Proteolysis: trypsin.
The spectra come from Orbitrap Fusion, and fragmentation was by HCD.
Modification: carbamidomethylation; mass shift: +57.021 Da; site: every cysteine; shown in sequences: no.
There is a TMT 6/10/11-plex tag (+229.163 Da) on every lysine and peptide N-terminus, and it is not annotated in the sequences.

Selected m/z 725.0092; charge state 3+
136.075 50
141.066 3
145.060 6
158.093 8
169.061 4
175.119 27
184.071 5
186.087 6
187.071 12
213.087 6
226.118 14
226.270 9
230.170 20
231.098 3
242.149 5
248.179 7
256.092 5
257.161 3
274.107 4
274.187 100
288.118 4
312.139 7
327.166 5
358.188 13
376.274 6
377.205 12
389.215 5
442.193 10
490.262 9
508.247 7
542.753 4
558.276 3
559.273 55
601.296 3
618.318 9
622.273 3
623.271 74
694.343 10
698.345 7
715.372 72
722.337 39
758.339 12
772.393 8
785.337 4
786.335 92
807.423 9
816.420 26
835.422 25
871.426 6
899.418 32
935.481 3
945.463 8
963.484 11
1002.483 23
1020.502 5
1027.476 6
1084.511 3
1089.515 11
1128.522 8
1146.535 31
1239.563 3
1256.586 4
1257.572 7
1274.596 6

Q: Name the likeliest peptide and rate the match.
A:
- M(ox)MDYLQGSGETPQTDVR [high]

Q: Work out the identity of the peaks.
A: y2 = 274.187; b4 = 786.335; b3 = 623.271; y6 = 715.372; b3-CH4SO = 559.273; imm Y = 136.075; b4-CH4SO = 722.337; b5 = 899.418; y11 = 1146.535; y1 = 175.119; y7 = 816.420; b5-CH4SO = 835.422; y9 = 1002.483; cleaved tag = 230.170; int(PQ) = 226.118; y6 2+ = 358.188; a4 = 758.339; b1 = 377.205; int(GE) = 187.071; b6-CH4SO = 963.484; y10 = 1089.515; int(PQTD) = 442.193; y13 2+ = 694.343; y5 = 618.318; y4 = 490.262; y8 = 945.463; y11-H2O = 1128.522; y1-NH3 = 158.093; b2 = 508.247; y6-NH3 = 698.345; y12-NH3 = 1257.572; int(ET-H2O) = 213.087; int(GS) = 145.060; int(QG) = 186.087; a5 = 871.426; y12 = 1274.596; b6 = 1027.476; b7-CH4SO = 1020.502; int(LQ) = 242.149; y3 = 389.215; int(TPQ) = 327.166; int(GE-H2O) = 169.061; int(GET) = 288.118; y12-H2O = 1256.586; y2-NH3 = 257.161; y5-NH3 = 601.296; int(ET) = 231.098

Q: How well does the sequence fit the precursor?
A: The theoretical value, m/z 725.0083, yields a relative error of +1.3 ppm.

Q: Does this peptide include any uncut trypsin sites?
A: The peptide contains none.